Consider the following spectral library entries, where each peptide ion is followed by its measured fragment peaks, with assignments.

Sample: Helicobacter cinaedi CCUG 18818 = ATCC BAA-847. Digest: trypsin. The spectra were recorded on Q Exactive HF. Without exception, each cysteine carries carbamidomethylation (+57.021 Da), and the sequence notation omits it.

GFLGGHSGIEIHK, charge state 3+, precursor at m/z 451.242
103.054	21	?
110.072	591	imm. H
110.080	17	?
120.081	893	imm. F
129.102	123	y1-H2O
130.086	77	y1-NH3
147.113	112	y1
156.077	86	?
166.062	16	?
167.093	38	GH-CO internal
171.113	20	LG internal
177.084	16	?
177.102	999	a2
178.134	29	?
195.088	53	GH internal
205.097	182	b2
214.211	36	?
224.115	41	?
225.098	32	HS internal
233.165	30	?
234.098	60	?
248.151	24	?
251.151	56	IH internal
252.110	106	GGH internal
266.161	158	y2-H2O
269.162	15	?
273.158	14	?
282.120	15	GHS internal
284.171	204	y2
294.121	17	?
300.157	19	GIE internal
304.005	33	?
311.146	19	?
321.132	14	?
337.198	88	?
339.143	46	GGHS internal
365.194	43	LGGH internal
380.191	16	EIH internal
387.188	25	SGIE internal
387.697	21	?
396.161	25	?
397.255	64	y3
406.220	16	?
424.226	14	?
434.213	16	?
442.741	22	?
444.721	34	?
453.729	26	?
460.750	119	y8^2
462.736	19	?
471.742	31	?
480.255	19	y9-H2O^2
481.253	23	?
489.260	29	y9^2
489.763	33	y9^2 iso1
491.240	39	?
492.758	15	?
499.765	22	?
500.258	33	?
508.286	19	y4-H2O
508.766	49	y10-H2O^2
509.255	66	y10-NH3^2
517.772	225	y10^2
522.304	23	?
524.247	20	?
526.299	35	y4
550.296	28	?
556.302	18	?
565.308	59	y11-H2O^2
568.314	16	?
574.314	144	y11^2
594.335	25	?
609.333	30	?
619.321	20	?
620.291	24	?
622.330	38	?
637.331	66	?
638.288	79	?
655.338	28	?
678.392	32	y6-H2O
694.347	23	?
696.400	109	y6
697.414	48	?
705.365	15	?
723.378	40	?
733.365	65	?
751.373	217	?
765.421	52	y7-H2O
774.385	14	?
783.436	242	y7
836.465	21	?
846.445	27	?
864.456	117	?
888.434	30	?
906.428	28	?
920.495	17	y8
973.535	16	?
1001.506	22	?
1019.527	18	?
1034.530	17	y10
How sure: near certain, 99%

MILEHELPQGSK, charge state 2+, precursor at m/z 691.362
104.053	70	imm. M
110.072	187	imm. H
129.102	235	y1-H2O
130.087	88	y1-NH3
136.076	133	?
143.118	96	?
147.113	159	y1
155.082	42	?
161.092	41	?
171.076	59	?
171.113	34	?
172.116	199	?
173.092	76	?
175.120	53	?
187.144	70	?
189.087	73	?
197.129	43	?
201.087	33	?
207.114	37	?
213.642	42	?
215.139	99	LE-CO internal
216.136	32	y2-H2O
217.137	916	a2
221.104	31	?
226.119	91	PQ internal
227.175	34	IL internal
234.145	96	y2
235.118	119	?
235.145	41	?
239.114	30	EH-CO internal
243.134	95	LE internal
245.132	498	b2
249.100	50	EH-H2O internal
263.139	35	?
267.109	145	EH internal
270.145	221	?
283.140	50	PQG internal
284.125	34	?
288.155	59	?
291.166	235	y3
303.998	30	?
351.205	30	?
358.217	97	b3
362.180	67	LEH-H2O internal
370.173	44	PQGS internal
378.141	37	EHE-H2O internal
380.193	124	LEH internal
388.184	40	?
396.149	48	EHE internal
398.718	33	?
402.199	55	y4-NH3
419.223	39	y4
430.719	204	?
448.236	380	y8^2
481.240	76	?
491.227	43	?
498.268	92	y5-H2O
499.258	42	?
502.252	39	?
503.257	42	?
503.751	88	y9-H2O^2
509.235	139	LEHE internal
512.758	68	y9^2
516.278	999	y5
550.207	31	?
551.281	42	?
569.298	176	y10^2
594.325	34	?
596.323	55	a5
611.352	44	y6-H2O
616.339	41	?
622.321	156	?
624.318	101	b5
625.843	60	y11^2
629.362	277	y6
647.260	113	?
682.354	32	p-H2O^2
725.367	50	a6
735.382	37	?
740.397	69	y7-H2O
753.360	250	b6
758.405	285	y7
763.372	35	?
796.432	536	?
838.450	47	a7
847.428	35	?
860.431	323	?
866.446	225	b7
867.464	291	?
877.447	35	y8-H2O
895.464	355	y8
925.445	31	?
931.465	150	?
1006.508	63	?
1010.323	30	?
1024.506	182	y9
1030.532	208	?
1094.532	117	?
1129.590	37	?
1137.589	226	y10
How sure: near certain, 99%

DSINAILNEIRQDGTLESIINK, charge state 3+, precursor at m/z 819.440
120.081	145	?
129.102	434	y1-H2O
130.086	101	y1-NH3
136.076	88	?
147.113	175	y1
158.092	152	NA-CO internal
173.128	174	SI-CO internal
175.072	232	a2
183.114	66	SI-H2O internal
185.056	72	b2-H2O
186.087	264	NA internal
201.123	118	SI internal
203.066	295	b2
209.092	72	?
226.119	170	?
228.134	439	IN internal
243.144	87	y2-H2O
244.129	209	y2-NH3
254.150	87	?
261.156	967	y2
270.144	123	?
298.140	612	b3-H2O
299.172	408	INA internal
304.023	164	?
312.155	116	LES-H2O internal
316.150	138	b3
330.167	89	LES internal
357.175	69	LNE internal
367.236	148	?
370.135	102	?
374.240	612	y3
386.205	74	SINA internal
413.167	70	b4-NH3
420.157	75	?
430.193	144	b4
438.198	78	?
456.208	129	?
466.194	91	?
473.237	66	a5
483.217	235	b5-H2O
484.206	164	b5-NH3
485.202	74	?
487.324	109	y4
501.230	633	b5
502.227	153	?
514.266	76	?
569.298	158	?
574.356	325	y5
579.275	97	?
596.303	108	b6-H2O
614.313	103	b6
669.838	141	?
678.839	100	?
687.375	154	y12^2
703.400	184	y6
704.394	95	?
726.382	85	?
726.877	86	?
743.916	212	y13^2
756.368	83	?
808.432	106	y14^2
816.479	113	y7
856.949	84	y15-NH3^2
865.457	454	y15^2
869.442	165	?
870.432	102	?
912.993	91	y16-H2O^2
913.492	196	y16-NH3^2
922.001	999	y16^2
970.035	144	y17-NH3^2
974.550	208	y9
978.544	613	y17^2
982.518	115	?
988.519	87	?
1005.543	84	y18-NH3^2
1014.059	304	y18^2
1027.514	96	?
1053.568	88	?
1062.575	178	y19-NH3^2
1071.083	517	y19^2
1076.562	94	?
1077.552	73	?
1132.592	72	?
1140.587	70	?
1156.556	70	?
1167.593	109	?
1168.616	72	?
1225.576	105	?
1269.644	109	?
1338.658	87	?
1356.677	140	?
1382.708	76	?
1441.753	93	?
1451.733	81	?
1469.776	212	?
1582.837	202	?
1654.860	76	?
1695.913	71	?
1696.885	95	?
1767.922	78	?
How sure: near certain, 99%

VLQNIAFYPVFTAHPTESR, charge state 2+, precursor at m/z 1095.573
101.071	59	imm. Q
110.072	19	imm. H
120.081	29	imm. F
129.102	19	?
136.076	25	imm. Y
137.952	31	?
169.133	18	?
175.119	24	y1
185.165	63	a2
186.088	18	?
200.140	30	NI-CO internal
213.159	57	b2
225.099	25	?
226.081	36	?
228.134	60	NI internal
242.150	64	LQ internal
243.109	150	QN internal
262.149	59	y2
299.171	84	NIA internal
301.113	24	?
304.018	72	?
311.172	20	?
318.182	21	?
327.201	40	?
328.200	21	?
338.182	19	?
339.165	61	?
341.218	120	b3
356.193	151	LQN internal
384.189	34	?
398.240	25	?
409.281	18	?
410.194	66	?
427.232	27	QNIA internal
438.235	51	b4-NH3
441.284	29	?
446.241	32	NIAF internal
455.262	152	b4
456.256	22	?
469.275	52	LQNI internal
492.228	30	?
509.270	24	?
523.335	52	?
526.297	29	?
540.348	44	a5
551.255	34	?
551.323	39	b5-NH3
557.271	37	?
568.345	98	b5
572.273	18	y5-NH3
573.307	18	?
574.302	16	?
589.294	318	y5
594.352	31	?
621.316	58	y11^2
622.360	57	b6-NH3
625.345	33	?
639.396	44	?
653.338	56	PVFTAH internal
656.344	26	?
664.341	38	?
670.369	19	?
687.387	18	?
702.849	23	y12^2
703.352	26	y12^2 iso1
726.344	109	y6
727.458	23	?
737.355	17	?
769.424	32	b7-NH3
777.428	23	?
786.445	40	b7
797.381	54	y7
819.404	25	?
836.419	25	?
868.450	31	y15^2
898.439	94	y8
932.486	30	b8-NH3
949.505	29	b8
977.494	21	?
980.493	27	y17-H2O^2
1045.504	103	y9
1053.576	18	?
1137.530	25	?
1144.588	46	y10
1145.575	19	?
1197.617	20	?
1223.616	30	y11-H2O
1224.611	44	y11-NH3
1241.627	999	y11
1387.669	22	y12-NH3
1404.688	335	y12
1413.659	17	?
1526.763	32	?
1534.749	17	y13-NH3
1551.760	278	y13
1605.768	22	y14-NH3
1622.797	384	y14
1632.773	27	?
1735.867	43	y15
1849.901	40	y16
How sure: near certain, 99%

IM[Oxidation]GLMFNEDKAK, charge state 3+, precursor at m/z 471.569
102.055	55	imm. E
103.055	40	?
104.053	260	imm. M
110.072	139	?
120.081	999	imm. F
129.102	503	y1-H2O
130.086	194	y1-NH3
131.082	39	?
133.086	37	?
136.076	99	?
141.066	40	?
143.118	262	GL-CO internal
145.097	43	?
147.113	260	y1
159.077	45	?
165.091	52	?
169.133	91	?
171.113	66	GL internal
175.119	82	?
180.102	498	?
184.072	52	?
191.085	51	?
197.128	101	b2-CH4SO
198.087	67	?
200.140	54	y2-H2O
201.123	68	y2-NH3
203.122	41	?
205.064	157	M[Oxidation]G internal
212.066	42	?
217.137	36	?
218.150	139	y2
226.118	117	?
226.155	52	?
228.135	47	?
229.093	89	?
233.165	43	?
244.095	79	?
244.125	75	?
244.165	134	?
251.124	64	?
254.150	116	b3-CH4SO
257.134	44	?
260.197	54	?
261.128	122	b2
262.118	70	FN internal
277.216	41	?
290.152	114	a3
301.187	54	?
302.153	42	GLM internal
304.029	67	?
315.166	39	DKA internal
315.203	53	?
318.148	475	b3
337.151	36	?
342.179	66	?
345.224	38	?
346.142	44	?
346.245	162	y3
359.119	57	NED internal
403.238	185	a4
426.200	54	?
431.233	187	b4
449.186	111	M[Oxidation]GLM internal
461.273	167	y4
486.274	74	?
489.162	39	?
498.273	101	b5-CH4SO
501.305	85	?
534.281	67	a5
541.230	36	?
558.250	75	?
562.269	62	b5
572.305	88	y5-H2O
573.290	38	y5-NH3
590.313	210	y5
592.310	63	?
601.372	79	?
614.386	164	?
645.340	42	b6-CH4SO
669.322	44	?
687.330	149	y6-NH3
688.324	67	?
699.330	41	?
700.332	60	?
704.358	267	y6
705.333	101	?
714.454	65	?
722.344	37	?
723.344	95	?
784.498	84	?
808.376	40	?
810.386	161	?
813.408	75	?
834.402	100	y7-NH3
836.365	37	?
838.484	37	?
851.426	280	y7
871.517	36	?
965.449	59	y8-NH3
982.465	182	y8
How sure: near certain, 99%